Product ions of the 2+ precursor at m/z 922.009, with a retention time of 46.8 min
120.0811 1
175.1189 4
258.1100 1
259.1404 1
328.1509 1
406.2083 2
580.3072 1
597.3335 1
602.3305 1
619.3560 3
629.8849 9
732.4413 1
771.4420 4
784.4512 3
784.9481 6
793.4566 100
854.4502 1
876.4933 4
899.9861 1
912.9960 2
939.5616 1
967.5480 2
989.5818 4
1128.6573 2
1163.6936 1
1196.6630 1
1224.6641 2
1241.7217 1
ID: AADPTELRLGSLPVFTR
Confidence in the match: 0.90
Calculated monoisotopic mass: 1841.9999 Da | Matched intensity: 92% | Observed mass: 1842.003 Da | Order not fixed by the main ion series: A1-D3, P4-E6, L7-R8, G10-S11, P13-T16
Fragment annotation: 175.1189 is y1, 619.3560 is y5, 732.4413 is y6, 876.4933 is y8, 989.5818 is y9, 629.8849 is y11++, 793.4566 is y14++, 258.1100 is b3, 1224.6641 is b12, 259.1404 is y2-NH3, 406.2083 is y3-NH3, 602.3305 is y5-NH3, 1128.6573 is y10-NH3, 784.4512 is y14-H2O++, 784.9481 is y14-NH3++, 1196.6630 is a12, 912.9960 is prec-H2O++, 328.1509 is internal-PTE, 597.3335 is internal-PTELR, 120.0811 is imm(F)

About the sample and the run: Experimental condition: run type: standard. These are HCD spectra. The peptides are synthetic standards.